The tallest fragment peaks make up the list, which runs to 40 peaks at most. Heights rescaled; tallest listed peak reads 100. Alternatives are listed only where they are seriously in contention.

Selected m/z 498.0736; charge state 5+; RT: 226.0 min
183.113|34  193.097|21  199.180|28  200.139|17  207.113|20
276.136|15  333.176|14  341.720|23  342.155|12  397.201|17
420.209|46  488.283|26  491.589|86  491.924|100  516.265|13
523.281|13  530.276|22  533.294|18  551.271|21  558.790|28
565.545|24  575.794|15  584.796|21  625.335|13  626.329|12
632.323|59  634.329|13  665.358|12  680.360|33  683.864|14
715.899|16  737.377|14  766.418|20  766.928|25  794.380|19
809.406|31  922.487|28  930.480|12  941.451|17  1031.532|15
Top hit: LINHLQAESIVVHTYAAHALER with an M+1 precursor (85%)
Modifications: none | Molecular formula: C111H177N33O32 | Matched intensity: 26% | Residues the ladder does not order: L1-L5, Q6-I10, Y15-A17, A19-R22
Labelled peaks:
183.113|34[unassigned]  193.097|21[unassigned]  199.180|28[a2]  200.139|17[unassigned]  207.113|20[unassigned]
276.136|15[unassigned]  333.176|14[unassigned]  341.720|23[unassigned]  342.155|12[unassigned]  397.201|17[unassigned]
420.209|46[unassigned]  488.283|26[y4]  491.589|86[unassigned]  491.924|100[unassigned]  516.265|13[y9++]
523.281|13[unassigned]  530.276|22[unassigned]  533.294|18[unassigned]  551.271|21[unassigned]  558.790|28[unassigned]
565.545|24[unassigned]  575.794|15[y10-H2O++]  584.796|21[y10++]  625.335|13[y5]  626.329|12[unassigned]
632.323|59[y17+++]  634.329|13[y11++]  665.358|12[unassigned]  680.360|33[unassigned]  683.864|14[y12++]
715.899|16[unassigned]  737.377|14[unassigned]  766.418|20[unassigned]  766.928|25[unassigned]  794.380|19[unassigned]
809.406|31[unassigned]  922.487|28[b17-NH3++]  930.480|12[y8]  941.451|17[unassigned]  1031.532|15[y9]

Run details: The sample was taken from Homo sapiens. Sample conditions: material: cell lysate tryptic digest; method: 1D RP UHPLC-MS/MS, 600 min gradient. The data were collected using HCD fragmentation.